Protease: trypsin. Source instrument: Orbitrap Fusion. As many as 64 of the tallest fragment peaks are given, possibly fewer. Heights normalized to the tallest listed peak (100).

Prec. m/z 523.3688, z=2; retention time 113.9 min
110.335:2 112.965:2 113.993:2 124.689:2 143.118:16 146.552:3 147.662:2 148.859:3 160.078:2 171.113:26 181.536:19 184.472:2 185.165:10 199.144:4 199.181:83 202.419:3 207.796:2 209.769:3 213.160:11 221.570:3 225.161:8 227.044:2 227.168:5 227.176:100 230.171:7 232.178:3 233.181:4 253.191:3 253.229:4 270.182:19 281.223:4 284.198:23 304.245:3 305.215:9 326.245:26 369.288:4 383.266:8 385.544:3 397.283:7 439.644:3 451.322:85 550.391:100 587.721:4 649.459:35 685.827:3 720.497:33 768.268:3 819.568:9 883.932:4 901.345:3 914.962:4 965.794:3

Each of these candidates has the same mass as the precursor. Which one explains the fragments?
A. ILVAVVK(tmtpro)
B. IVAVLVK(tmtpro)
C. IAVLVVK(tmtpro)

Choose A, ILVAVVK(tmtpro).

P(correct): 0.95
Fragment ions: {"internal VA-CO": 143.118, "internal VA": 171.113, "internal LV-CO": 185.165, "internal VV": 199.144, "a2": 199.181, "internal LV": 213.160, "b2": 227.176, "internal VAV": 270.182, "internal LVA": 284.198, "intact tag": 305.215, "b3": 326.245, "a4": 369.288, "internal LVAV": 383.266, "b4": 397.283, "y1": 451.322, "y2": 550.391, "y3": 649.459, "y4": 720.497, "y5": 819.568}